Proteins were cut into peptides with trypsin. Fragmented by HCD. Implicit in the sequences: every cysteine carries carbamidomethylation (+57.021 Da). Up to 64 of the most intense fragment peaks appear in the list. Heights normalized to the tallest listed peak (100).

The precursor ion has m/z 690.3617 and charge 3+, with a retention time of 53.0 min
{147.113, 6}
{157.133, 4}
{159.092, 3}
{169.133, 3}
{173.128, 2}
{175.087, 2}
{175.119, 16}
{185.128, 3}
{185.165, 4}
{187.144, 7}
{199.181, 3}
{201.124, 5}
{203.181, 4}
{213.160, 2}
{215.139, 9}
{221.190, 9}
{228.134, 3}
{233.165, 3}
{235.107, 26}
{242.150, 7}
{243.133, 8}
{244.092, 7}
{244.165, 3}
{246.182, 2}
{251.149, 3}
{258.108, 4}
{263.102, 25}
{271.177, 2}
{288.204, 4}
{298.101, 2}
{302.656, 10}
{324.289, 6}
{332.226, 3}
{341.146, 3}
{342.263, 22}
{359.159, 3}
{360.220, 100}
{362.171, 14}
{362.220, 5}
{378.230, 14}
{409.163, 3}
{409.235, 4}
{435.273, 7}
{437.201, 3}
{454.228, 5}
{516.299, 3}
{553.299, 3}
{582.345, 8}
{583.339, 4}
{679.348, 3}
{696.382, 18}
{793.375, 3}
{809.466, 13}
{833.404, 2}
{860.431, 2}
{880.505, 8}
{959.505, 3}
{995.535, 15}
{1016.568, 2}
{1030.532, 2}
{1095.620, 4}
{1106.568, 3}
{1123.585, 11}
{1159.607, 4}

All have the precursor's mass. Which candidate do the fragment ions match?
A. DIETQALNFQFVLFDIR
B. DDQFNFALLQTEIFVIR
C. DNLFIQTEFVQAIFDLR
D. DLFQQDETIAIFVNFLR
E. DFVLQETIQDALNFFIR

DFVLQETIQDALNFFIR (E). The b and y ions that match come to 2 for A, 2 for B, 2 for C, 3 for D and 12 for E.

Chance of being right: 99%
Ion assignments: 175.119 (y1); 288.204 (y2); 435.273 (y3); 582.345 (y4); 696.382 (y5); 809.466 (y6); 880.505 (y7); 995.535 (y8); 1123.585 (y9); 263.102 (b2); 362.171 (b3); 833.404 (b7); 271.177 (y2-NH3); 679.348 (y5-NH3); 1106.568 (y9-NH3); 553.299 (y9-H2O(2+)); 235.107 (a2); 341.146 (internal-QET-H2O); 359.159 (internal-QET)